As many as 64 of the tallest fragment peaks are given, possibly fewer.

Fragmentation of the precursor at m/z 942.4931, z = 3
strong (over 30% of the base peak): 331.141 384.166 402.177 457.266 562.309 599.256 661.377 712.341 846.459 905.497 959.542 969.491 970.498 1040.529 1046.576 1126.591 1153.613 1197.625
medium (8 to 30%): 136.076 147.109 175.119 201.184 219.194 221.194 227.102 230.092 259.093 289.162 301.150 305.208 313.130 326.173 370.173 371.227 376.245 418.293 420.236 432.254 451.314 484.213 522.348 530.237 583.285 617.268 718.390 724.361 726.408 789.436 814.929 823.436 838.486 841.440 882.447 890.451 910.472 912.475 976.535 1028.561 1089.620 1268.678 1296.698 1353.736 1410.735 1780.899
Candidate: (itraq8)-DAAVGAGISPGSQNVAGVFVYEGISR 99%
Modified residues: an iTRAQ 8-plex tag on the N-terminus
Chemical formula: C117[13C]7H197N34[15N]O40
Monoisotopic mass: 2824.4662 Da
Precursor mass error: -3.1 ppm
Intensity explained: 46%
Bonds covered: 17 of 25
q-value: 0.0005
From protein: Tr-type G domain-containing protein (PTTT1_LOCUS16982, A0A8J9S732)
Position in protein: 268-293
Protein's organism: Phaeodactylum tricornutum
Residues the ladder does not order: P10-Q13, G17-V18, Y21-E22, G23-S25
Peak annotations:
ion	m/z
imm Y	136.08
y1	175.12
internal PGSQ	370.17
b1	420.24
y4	432.25
internal PGSQN	484.21
b3	562.31
internal PGSQNV	583.29
b4	661.38
b5	718.39
y6	724.36
b6	789.44
y7	823.44
b7	846.46
y17^2+	890.45
b8	959.54
y8	970.50
b9-18	1028.56
b9	1046.58
y10	1126.59
y11	1197.63
y12	1296.70
y13	1410.74

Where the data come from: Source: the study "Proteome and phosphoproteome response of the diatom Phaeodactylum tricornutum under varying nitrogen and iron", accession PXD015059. In terms of species, the sample is from Phaeodactylum tricornutum. Experimental condition: material: cells. Proteolysis: trypsin. Mass spectrometer used: LTQ Orbitrap Velos.